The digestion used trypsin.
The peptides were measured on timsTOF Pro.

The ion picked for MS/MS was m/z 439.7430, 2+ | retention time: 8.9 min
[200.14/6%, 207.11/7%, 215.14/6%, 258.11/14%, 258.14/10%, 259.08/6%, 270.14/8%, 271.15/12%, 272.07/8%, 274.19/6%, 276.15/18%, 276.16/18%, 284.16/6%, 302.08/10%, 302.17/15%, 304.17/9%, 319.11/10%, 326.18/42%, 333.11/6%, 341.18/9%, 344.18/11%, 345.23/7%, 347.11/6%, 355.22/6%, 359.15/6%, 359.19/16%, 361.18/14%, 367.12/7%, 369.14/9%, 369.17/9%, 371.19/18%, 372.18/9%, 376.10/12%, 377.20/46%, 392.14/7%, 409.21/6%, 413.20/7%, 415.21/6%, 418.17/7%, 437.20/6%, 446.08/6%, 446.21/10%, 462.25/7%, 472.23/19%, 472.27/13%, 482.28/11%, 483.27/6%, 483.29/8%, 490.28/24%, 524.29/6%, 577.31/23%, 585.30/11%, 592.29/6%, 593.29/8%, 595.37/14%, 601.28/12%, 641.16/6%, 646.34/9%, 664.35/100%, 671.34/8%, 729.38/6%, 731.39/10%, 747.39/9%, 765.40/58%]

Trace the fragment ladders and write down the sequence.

The precursor is at m/z 439.7430, its charge is 2+, and its neutral mass is 877.471 Da.

y series, C-terminal residue first, counted from water plus a proton (19.018):
y2 276.16: +257.14 = a gap consistent with E + K, or R + T
y3 377.20: +101.04 = T
y4 490.28: +113.08 = L/I
y5 577.31: +87.03 = S
y6 664.35: +87.04 = S
y7 765.40: +101.05 = T
Delta mass, final y ion to intact peptide (MH+): 113.08 = L/I

b ladder (N-terminus first), start = proton (1.007):
b2 215.14: +214.13 = a gap consistent with L/I + T
b3 302.17: +87.03 = S

These steps get as far as LTSSLT[257.14], leaving the gaps open. Any L could be I.

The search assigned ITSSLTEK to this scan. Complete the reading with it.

- EK: calculated 257.138, observed 257.14
Whole peptide: calculated 877.476 Da, measured 877.471.

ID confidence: near certain
Fragment matches: 215.14 is b2+, 258.14 is y2-H2O+, 276.16 is y2+, 284.16 is b3-H2O+, 302.17 is b3+, 344.18 is internal LTE, 359.19 is y3-H2O+, 371.19 is b4-H2O+, 377.20 is y3+, 472.27 is y4-H2O+, 490.28 is y4+, 577.31 is y5+, 646.34 is y6-H2O+, 664.35 is y6+, 747.39 is y7-H2O+, 765.40 is y7+